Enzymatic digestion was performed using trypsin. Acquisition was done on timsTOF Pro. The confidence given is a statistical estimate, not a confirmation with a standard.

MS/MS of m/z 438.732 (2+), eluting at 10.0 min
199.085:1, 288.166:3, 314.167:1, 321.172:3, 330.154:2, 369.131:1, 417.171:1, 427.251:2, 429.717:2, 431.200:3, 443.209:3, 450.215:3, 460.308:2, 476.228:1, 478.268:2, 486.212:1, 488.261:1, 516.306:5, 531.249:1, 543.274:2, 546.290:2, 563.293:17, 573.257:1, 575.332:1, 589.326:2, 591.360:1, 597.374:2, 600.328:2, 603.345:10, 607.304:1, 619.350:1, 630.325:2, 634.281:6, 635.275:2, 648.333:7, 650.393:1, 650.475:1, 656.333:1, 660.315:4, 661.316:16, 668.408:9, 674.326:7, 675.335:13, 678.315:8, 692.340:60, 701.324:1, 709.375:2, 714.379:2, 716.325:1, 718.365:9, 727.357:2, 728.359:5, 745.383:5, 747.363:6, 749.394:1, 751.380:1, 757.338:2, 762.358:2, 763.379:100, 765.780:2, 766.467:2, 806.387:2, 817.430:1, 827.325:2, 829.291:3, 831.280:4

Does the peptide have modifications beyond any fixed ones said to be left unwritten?
Nope.

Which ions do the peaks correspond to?
321.172 -> y3+ +SSK, 450.215 -> y4+ +E, 563.293 -> y5+ +L, 692.340 -> y6+ +E, 763.379 -> y7+ +A, 314.167 -> b3+ +IAE, 427.251 -> b4+ +L, 674.326 -> y6-H2O+, 443.209 -> int. AELE

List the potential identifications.
IAELESSK
Estimated confidence: 99%

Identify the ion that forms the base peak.
The peak at m/z 763.379 is assigned to y7+, which represents the last 7 residues (AELESSK), charge 1+.

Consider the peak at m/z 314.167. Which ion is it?
Ion: b3+. m/z: 314.167. Corresponds to the first 3 residues (IAE), charge 1+.

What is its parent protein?
Uncharacterized protein (PDIGIT_LOCUS7175, A0A9W4UFV2), residues 703 to 710.